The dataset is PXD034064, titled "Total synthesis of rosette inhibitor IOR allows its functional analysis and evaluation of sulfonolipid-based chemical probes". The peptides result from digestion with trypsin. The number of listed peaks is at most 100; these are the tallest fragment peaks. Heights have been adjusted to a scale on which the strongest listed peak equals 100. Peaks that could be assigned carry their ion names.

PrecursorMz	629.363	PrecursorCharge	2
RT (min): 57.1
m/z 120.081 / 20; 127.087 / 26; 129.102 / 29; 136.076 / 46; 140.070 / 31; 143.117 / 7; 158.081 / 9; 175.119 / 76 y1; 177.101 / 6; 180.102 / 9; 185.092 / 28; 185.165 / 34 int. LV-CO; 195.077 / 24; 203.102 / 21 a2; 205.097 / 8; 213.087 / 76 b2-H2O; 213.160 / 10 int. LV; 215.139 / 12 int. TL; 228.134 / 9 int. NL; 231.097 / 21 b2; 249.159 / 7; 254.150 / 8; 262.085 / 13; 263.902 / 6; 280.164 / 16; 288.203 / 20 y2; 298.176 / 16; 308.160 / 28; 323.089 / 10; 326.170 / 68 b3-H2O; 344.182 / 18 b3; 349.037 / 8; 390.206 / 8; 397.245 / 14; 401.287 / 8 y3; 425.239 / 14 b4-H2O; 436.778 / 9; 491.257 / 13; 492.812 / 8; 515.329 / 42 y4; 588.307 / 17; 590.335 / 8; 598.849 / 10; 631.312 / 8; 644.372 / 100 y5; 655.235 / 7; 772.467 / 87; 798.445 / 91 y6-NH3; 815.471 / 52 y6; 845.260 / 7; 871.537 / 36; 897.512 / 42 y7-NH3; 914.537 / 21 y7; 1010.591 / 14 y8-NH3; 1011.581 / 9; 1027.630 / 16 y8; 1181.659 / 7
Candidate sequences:
1) ETLVK[+43.0058]ENLIR: very likely
Chemical formula: C54H96N16O18
Calculated mass: 1256.7089 Da
Source protein: HEAT repeat protein (PTSG_01221, F2U159)
Precursor neutral mass: 1256.711 Da